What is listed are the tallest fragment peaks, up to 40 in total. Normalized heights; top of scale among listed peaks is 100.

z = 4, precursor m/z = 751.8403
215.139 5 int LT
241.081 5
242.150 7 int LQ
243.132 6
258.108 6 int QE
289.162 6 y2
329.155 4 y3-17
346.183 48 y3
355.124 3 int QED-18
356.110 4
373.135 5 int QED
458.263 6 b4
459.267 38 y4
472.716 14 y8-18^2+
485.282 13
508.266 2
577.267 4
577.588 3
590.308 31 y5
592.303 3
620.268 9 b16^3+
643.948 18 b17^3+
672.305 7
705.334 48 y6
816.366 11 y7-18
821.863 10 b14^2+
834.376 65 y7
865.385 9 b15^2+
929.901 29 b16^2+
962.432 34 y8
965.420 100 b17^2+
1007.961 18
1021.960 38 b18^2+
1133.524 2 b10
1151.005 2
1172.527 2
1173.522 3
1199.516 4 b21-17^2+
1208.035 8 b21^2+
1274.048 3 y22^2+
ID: KLTDTSKDDENHEESEALQEDMLGNR
Confidence: 0.99
Other possibilities: none close
Chemical formula: C120H194N36O52S | Theoretical neutral mass: 3003.3364 Da | Precursor error: -1.4 ppm | Explained intensity: 88% | Residues whose order the peaks leave open: K1-D4, T5-E10, N11-E14, N25-R26

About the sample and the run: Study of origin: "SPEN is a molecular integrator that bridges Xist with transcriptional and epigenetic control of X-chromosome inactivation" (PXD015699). The sample was taken from Mus musculus. Experimental condition: material: nuclear extract; extract: GFP-trap immunoprecipitate. The digest was prepared with trypsin. Spectra were acquired by HCD fragmentation; the instrument was Q Exactive HF-X.